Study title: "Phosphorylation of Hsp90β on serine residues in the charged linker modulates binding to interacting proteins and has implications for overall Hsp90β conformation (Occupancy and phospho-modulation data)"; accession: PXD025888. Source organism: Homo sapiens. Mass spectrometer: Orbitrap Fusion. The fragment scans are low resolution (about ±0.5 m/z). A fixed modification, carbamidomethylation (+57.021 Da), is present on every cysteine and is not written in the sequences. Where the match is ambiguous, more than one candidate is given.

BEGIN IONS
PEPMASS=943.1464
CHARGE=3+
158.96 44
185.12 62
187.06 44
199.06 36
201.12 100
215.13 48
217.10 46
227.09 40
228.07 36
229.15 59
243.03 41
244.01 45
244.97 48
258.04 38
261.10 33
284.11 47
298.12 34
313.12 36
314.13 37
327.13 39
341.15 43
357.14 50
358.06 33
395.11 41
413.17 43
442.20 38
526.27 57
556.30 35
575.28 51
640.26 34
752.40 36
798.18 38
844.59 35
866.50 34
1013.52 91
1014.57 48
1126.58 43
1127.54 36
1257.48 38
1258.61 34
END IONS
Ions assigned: none
Candidate: unknown